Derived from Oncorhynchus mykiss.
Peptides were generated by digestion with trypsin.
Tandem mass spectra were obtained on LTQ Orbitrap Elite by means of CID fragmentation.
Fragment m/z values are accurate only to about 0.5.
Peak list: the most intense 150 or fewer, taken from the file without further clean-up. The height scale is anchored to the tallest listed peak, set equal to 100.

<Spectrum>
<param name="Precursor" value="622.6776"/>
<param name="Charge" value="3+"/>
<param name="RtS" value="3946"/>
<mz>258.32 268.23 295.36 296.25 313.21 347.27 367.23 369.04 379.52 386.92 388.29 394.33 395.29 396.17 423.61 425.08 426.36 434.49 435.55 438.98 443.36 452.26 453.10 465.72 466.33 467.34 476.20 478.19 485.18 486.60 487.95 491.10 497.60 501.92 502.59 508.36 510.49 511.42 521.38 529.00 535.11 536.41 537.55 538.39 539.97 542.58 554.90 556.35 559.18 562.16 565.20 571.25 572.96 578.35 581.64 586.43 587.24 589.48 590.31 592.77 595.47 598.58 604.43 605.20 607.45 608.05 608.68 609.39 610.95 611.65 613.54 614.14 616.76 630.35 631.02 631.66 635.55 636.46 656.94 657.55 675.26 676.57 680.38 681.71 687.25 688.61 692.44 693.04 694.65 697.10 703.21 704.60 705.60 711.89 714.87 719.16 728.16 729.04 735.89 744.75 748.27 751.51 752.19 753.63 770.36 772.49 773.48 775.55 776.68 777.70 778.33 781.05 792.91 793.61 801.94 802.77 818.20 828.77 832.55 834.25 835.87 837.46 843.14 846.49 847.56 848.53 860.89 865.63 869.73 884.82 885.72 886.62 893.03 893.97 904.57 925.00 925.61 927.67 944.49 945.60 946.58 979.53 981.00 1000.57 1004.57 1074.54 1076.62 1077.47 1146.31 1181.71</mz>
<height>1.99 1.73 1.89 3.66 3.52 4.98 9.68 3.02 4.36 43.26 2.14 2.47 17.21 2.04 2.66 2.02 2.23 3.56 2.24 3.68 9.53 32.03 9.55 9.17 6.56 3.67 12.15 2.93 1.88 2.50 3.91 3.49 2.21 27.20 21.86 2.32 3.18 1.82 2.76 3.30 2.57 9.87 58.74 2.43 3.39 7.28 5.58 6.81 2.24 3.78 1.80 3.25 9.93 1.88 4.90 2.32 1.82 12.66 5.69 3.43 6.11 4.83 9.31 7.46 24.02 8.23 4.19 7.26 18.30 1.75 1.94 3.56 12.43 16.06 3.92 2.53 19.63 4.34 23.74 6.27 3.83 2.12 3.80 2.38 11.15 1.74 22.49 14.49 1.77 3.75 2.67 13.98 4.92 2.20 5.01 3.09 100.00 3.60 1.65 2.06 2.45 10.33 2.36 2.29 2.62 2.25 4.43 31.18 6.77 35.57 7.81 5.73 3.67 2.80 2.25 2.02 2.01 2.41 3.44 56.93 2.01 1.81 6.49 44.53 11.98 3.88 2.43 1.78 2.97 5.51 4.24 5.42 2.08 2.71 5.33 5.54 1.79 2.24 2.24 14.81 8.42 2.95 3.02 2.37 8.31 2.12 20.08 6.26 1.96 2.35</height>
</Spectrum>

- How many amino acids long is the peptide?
  Residue count: 18.

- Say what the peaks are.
  347.27 = y3 +TVK, 476.20 = y4 +E, 589.48 = y5 +L, 704.60 = y6 +D, 775.55 = y7 +A, 846.49 = y8 +A, 945.60 = y9 +V, 1076.62 = y10 +M, 607.45 = y11++ +H, 656.94 = y12++ +V, 692.44 = y13++ +A, 728.16 = y14++ +A, 777.70 = y15++ +V, 834.25 = y16++ +L, 313.21 = b3 +QAL, 395.29 = b4-NH3, 536.41 = b6-H2O, 635.55 = b7-H2O, 452.26 = b9-H2O++, 501.92 = b10-H2O++, 537.55 = b11-H2O++, 572.96 = b12-H2O++, 630.35 = b13-H2O++, 751.51 = b15-H2O++, 616.76 = parent-H2O+++, 396.17 = b4-NH3 13C, 590.31 = y5 13C, 705.60 = y6 13C, 776.68 = y7 13C, 847.56 = y8 13C, 946.58 = y9 13C, 1077.47 = y10 13C

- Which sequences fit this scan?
  QALVAAVHMVAADLETVK
Estimated probability: 99%